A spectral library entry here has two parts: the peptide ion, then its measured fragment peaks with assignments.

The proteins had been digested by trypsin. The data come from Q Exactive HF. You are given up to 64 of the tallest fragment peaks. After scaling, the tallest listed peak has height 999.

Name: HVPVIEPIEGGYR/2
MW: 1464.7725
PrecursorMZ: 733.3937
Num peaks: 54
104.053 19
110.072 255 imm(H)
120.081 19
129.102 10
136.075 19 imm(Y)
138.066 64
164.118 129
166.061 14
169.133 87 internal VP-CO
175.119 35 y1
183.149 11
192.113 43
197.128 99 internal VP
206.099 14
209.139 999 a2
211.149 14
214.119 15
216.097 15
220.108 16
237.134 547 b2
251.121 85
279.116 54
287.097 17
310.210 32 internal PVI
340.186 11 internal IEP
346.181 21
396.206 12 y7++
439.253 40 internal PVIE
452.225 97 y4
536.309 10 internal PVIEP
564.241 11 y5-NH3
581.266 10 y5
659.348 36
731.367 12
774.376 31 y7-NH3
791.404 220 y7
871.426 45
872.428 63
902.434 12 y8-H2O
920.445 58 y8
973.478 13
1025.511 12
1033.529 80 y9
1069.501 11
1070.489 11
1081.507 16
1086.512 14
1087.519 35
1132.607 32 y10
1186.581 15
1211.650 10 y11-H2O
1212.625 26 y11-NH3
1229.651 927 y11
1328.708 12 y12
Match probability: 99%

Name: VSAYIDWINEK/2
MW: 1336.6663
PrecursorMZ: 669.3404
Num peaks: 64
101.072 69
110.072 262
120.081 249
129.102 327 y1-H2O
130.086 178 y1-NH3
131.082 65 internal SA-CO
136.076 999 imm(Y)
143.118 71
147.113 322 y1
155.081 177
157.134 64
159.078 70 internal SA
159.092 281 imm(W)
159.113 586 a2
169.097 684 b2-H2O
169.134 89
171.113 466
173.129 93
175.119 158
183.149 226
187.108 390 b2
195.113 62
197.129 345
201.123 75
207.112 361 internal AY-CO
216.097 70 internal NE-CO
228.134 78 internal IN
235.108 182 internal AY
240.134 828 b3-H2O
242.149 500
244.092 71 internal NE
249.159 204 internal YI-CO
258.145 369 b3
268.165 167
270.108 186
276.156 80 y2
277.153 91 internal YI
299.171 95
302.114 277 internal DW
303.071 77
322.139 190 internal SAY
327.238 97
361.024 71
373.174 280 y3-NH3
390.199 630 y3
392.180 71 internal YID
393.213 78
415.197 259 internal IDW
446.298 91
452.215 74
470.228 182
503.280 345 y4
550.265 76
689.361 443 y5
715.399 802
770.326 62
804.387 584 y6
917.470 416 y7
925.528 91
939.507 66
982.552 357
1080.533 153 y8
1151.573 63 y9
1238.603 72 y10
Match probability: 99%

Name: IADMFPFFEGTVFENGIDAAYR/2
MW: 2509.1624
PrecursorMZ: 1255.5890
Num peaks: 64
175.119 201 y1
185.128 74 b2
217.133 405 internal FP-CO
219.080 74 internal DM-CO
233.163 90
245.076 87
245.128 456 internal FP
247.074 131 internal DM
251.120 122 internal MF-CO
261.159 91
262.153 60
266.148 59
277.117 79 internal FE
279.116 111 internal MF
287.174 66
300.155 953 b3
318.112 360 internal ADM
321.155 57 y2-NH3
338.182 117 y2
355.197 228
364.203 51
392.196 367 y3-NH3
394.142 151 internal DMF
402.202 298
409.219 103 y3
431.193 113 b4
437.185 156
447.223 91
462.247 62 y4-H2O
465.180 148 internal ADMF
480.256 999 y4
493.246 68
502.266 66
505.246 71
521.238 201 internal PFFE
533.245 90
550.265 110 a5
578.263 142 b5
595.281 152 y5
661.297 174
679.311 71 internal PFFEGT
760.368 84
765.388 405 y7
862.405 64 y8-NH3
879.429 343 y8
991.439 53 y9-NH3
1008.467 216 y9
1155.540 560
1175.609 78
1355.650 154
1394.658 54 y13-H2O
1395.656 74 y13-NH3
1412.676 642 y13
1523.707 94 y14-H2O
1524.709 107 y14-H2O iso1
1541.721 363 y14
1543.702 104
1688.795 291 y15
1835.888 134
1836.856 153
1915.891 100 b17
1916.854 68
1932.891 976
2080.952 65
Match probability: 99%

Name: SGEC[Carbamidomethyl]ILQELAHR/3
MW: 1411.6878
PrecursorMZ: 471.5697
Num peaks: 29
102.055 233 imm(E)
110.072 418 imm(H)
120.081 999
123.081 134
129.066 108
129.102 683
130.086 131
136.076 545
145.060 224 b2
147.113 252
157.097 116
175.120 828 y1
187.070 180 internal GE
197.128 113
201.122 140
246.127 240
287.671 117
312.176 166 y2
383.215 253 y3
408.973 120
416.224 169
496.298 154 y4
625.340 247 y5
701.340 112
736.377 126 y6-NH3
753.397 515 y6
866.481 448 y7
1408.449 121
1440.951 114
Match probability: 99%